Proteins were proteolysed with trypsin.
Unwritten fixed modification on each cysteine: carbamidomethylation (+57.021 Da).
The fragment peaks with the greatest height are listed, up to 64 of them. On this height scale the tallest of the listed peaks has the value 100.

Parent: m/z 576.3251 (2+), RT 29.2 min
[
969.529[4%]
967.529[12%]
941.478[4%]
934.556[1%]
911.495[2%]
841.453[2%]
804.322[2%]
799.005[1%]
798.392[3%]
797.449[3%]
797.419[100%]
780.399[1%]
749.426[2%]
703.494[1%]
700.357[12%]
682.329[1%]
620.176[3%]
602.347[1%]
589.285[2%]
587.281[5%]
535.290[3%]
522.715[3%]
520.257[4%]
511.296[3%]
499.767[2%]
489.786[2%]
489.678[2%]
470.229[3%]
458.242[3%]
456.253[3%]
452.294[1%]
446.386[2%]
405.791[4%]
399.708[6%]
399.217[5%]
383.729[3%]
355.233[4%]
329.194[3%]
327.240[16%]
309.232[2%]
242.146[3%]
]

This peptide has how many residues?
11 residues in total.

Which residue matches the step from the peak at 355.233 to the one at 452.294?
It works out to 97.061, which fits proline (P) (residue mass 97.053).

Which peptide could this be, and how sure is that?
1. ALGLPLEEPGR (0.99)

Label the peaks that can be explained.
242.146,b3
327.240,a4
329.194,y3
355.233,b4
399.217,y7 2+
452.294,b5
458.242,y4
587.281,y5
700.357,y6
780.399,y7-NH3
797.419,y7
967.529,y9

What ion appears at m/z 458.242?
That peak, m/z 458.242, is y4: the last 4 residues (EPGR), charge 1+.

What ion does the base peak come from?
The peak at m/z 797.419 is assigned to y7, which represents the last 7 residues (PLEEPGR), charge 1+.